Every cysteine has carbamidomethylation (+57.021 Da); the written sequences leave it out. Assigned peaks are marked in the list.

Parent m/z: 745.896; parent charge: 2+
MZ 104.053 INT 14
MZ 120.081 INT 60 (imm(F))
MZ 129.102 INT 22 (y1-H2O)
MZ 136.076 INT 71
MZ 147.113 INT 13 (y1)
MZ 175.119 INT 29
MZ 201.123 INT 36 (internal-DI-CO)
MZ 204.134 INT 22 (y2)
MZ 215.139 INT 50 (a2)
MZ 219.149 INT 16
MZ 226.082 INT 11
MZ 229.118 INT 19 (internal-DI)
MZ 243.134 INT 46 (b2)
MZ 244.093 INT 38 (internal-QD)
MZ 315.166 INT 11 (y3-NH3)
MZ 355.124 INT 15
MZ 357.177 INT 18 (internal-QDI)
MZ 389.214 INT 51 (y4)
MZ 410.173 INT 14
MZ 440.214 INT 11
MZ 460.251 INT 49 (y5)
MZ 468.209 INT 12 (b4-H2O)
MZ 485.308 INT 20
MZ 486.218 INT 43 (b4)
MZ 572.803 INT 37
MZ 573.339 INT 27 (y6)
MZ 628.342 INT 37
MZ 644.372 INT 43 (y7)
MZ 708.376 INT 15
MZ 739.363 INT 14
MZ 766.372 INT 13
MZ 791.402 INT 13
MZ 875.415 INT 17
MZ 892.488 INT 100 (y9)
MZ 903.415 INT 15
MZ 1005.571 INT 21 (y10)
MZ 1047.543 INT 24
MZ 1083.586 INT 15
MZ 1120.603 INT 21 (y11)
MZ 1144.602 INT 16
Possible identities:
#1 LEQDIFTALAGQGK | 99%
PTMs: none | Chemical formula: C66H107N17O22 | Calculated monoisotopic mass: 1489.7777 Da | Explained intensity: 63% | Cleavages seen: 10 of 13 | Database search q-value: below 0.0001 | From protein: GDP-mannose pyrophosphorylase Aa (gmppaa, A0A8C4I1U1) | Protein's organism: Dicentrarchus labrax

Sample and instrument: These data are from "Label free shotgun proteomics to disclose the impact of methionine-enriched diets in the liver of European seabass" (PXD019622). The sample analysed here came from Dicentrarchus labrax. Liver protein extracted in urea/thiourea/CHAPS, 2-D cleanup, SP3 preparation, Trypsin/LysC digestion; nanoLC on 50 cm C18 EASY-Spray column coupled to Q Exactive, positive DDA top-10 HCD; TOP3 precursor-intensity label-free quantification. Sample details: material: liver; time: 85 days of feeding. Enzymatic digestion was performed using trypsin. Measured on Q Exactive.